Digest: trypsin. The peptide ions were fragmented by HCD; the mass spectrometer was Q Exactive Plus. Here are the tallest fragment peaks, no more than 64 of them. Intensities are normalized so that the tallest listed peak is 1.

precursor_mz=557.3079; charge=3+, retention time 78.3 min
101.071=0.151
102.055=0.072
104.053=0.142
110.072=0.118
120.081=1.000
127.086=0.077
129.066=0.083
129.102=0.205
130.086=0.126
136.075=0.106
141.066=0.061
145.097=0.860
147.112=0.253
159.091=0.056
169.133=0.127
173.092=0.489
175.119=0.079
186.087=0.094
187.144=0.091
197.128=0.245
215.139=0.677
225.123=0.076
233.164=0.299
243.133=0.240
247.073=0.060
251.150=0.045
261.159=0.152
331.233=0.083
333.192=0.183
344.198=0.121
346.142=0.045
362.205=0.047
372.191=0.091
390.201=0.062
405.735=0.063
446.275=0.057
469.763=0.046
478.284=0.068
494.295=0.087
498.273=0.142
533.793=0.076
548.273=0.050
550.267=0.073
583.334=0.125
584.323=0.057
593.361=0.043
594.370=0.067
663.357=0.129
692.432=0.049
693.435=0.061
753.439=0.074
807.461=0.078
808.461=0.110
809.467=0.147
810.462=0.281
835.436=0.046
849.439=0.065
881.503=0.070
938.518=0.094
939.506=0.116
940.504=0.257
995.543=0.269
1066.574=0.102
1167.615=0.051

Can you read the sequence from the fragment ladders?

The precursor has m/z 557.3079 and charge 3+, which gives a neutral mass of 1668.902 Da.

Starting from water plus a proton (19.018), the y series reads from the C-terminus:
y1 147.112: +128.094 = K
y2 333.192: +186.080 = W
y3 446.275: +113.083 = L/I
y4 583.334: +137.059 = H
y6 753.439: +170.105 = a mass that would fit A + V, or G + L/I
y7 810.462: +57.023 = G
y8 881.503: +71.041 = A
y9 938.518: +57.015 = G
y10 995.543: +57.025 = G
y11 1066.574: +71.031 = A
y12 1167.615: +101.041 = T
Remainder from the last y ion to MH+: 502.29 = a gap that this step does not resolve

b ladder from the N-terminus, baseline proton = 1.007:
b2 243.133: +242.126 = a mass that would fit E + L/I, or K + N
b3 390.201: +147.068 = F

Joining the ladders at b 390.201 and y 1167.615: 113.10 = L/I

What the steps support is [242.126 Da]FLTAGGAG[170.105 Da]HLWK; they leave the rest open. L stands for leucine or isoleucine, which have the same mass.

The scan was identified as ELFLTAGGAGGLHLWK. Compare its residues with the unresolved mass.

242.126: EL, 242.127 by calculation
170.105: GL, 170.106 by calculation
Calculated mass 1668.899 Da; observed 1668.902 Da.

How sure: high
Identified fragments:
ion	m/z
int. AG-CO	101.071
a1	102.055
imm(H)	110.072
imm(F)	120.081
int. AG	129.066
y1-H2O	129.102
y1-NH3	130.086
int. TA-CO	145.097
y1	147.112
imm(W)	159.091
int. TA	173.092
int. AGG	186.087
a2	215.139
b2-H2O	225.123
int. LF-CO	233.164
b2	243.133
int. LH	251.150
int. LF	261.159
y2	333.192
a3	362.205
b3-H2O	372.191
b3	390.201
y7(2+)	405.735
y3	446.275
y9(2+)	469.763
y10(2+)	498.273
y11(2+)	533.793
y4	583.334
y6	753.439
y7	810.462
y8	881.503
y9	938.518
y10	995.543
y11	1066.574
y12	1167.615